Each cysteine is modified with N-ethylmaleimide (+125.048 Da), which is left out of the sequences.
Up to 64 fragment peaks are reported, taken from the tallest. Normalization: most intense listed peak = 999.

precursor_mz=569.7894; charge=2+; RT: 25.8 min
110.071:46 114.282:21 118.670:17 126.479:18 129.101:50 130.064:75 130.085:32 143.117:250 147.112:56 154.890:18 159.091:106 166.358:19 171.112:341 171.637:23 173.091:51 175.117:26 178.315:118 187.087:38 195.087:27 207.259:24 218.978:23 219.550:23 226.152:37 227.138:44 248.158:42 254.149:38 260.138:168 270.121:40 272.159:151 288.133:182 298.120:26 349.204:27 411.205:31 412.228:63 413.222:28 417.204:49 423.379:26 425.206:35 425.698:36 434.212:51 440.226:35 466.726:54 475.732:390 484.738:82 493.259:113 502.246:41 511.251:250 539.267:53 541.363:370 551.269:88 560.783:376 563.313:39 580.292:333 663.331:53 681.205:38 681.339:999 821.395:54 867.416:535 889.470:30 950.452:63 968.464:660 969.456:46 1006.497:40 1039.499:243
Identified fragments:
- y1 +K, 147.112
- y2 +T, 248.158
- y3 +T, 349.204
- y5 +GS, 493.259
- y6 +S, 580.292
- y7 +T, 681.339
- y8 +W, 867.416
- y8(2+), 434.212
- y9 +T, 968.464
- y9(2+), 484.738
- y10 +A, 1039.499
- b2 +VA, 171.112
- b3 +T, 272.159
- y1-H2O, 129.101
- y1-NH3, 130.085
- y7-H2O, 663.331
- y8-H2O(2+), 425.206
- y8-NH3(2+), 425.698
- y9-H2O, 950.452
- y9-H2O(2+), 475.732
- y10-H2O(2+), 511.251
- b3-H2O, 254.149
- b4-H2O, 440.226
- a2, 143.117
- parent-H2O(2+), 560.783
- internal AT, 173.091
- internal TW-CO, 260.138
- internal TW-H2O, 270.121
- internal TW, 288.133
- imm W, 159.091
Ranked matches:
#1 VATWTSGSTTK (99%)
Bond coverage: 9 of 10
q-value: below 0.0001
Neutral mass: 1137.564 Da
Order not shown by the fragments: G7-S8

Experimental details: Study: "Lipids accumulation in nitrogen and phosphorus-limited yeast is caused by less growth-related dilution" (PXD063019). The study's record names Yarrowia lipolytica and Rhodotorula toruloides. Sample conditions: strain: IFO0880; material: cells; method: label-free data-dependent acquisition, Orbitrap Fusion Lumos. Protein cleavage by trypsin. Fragmentation mode: HCD.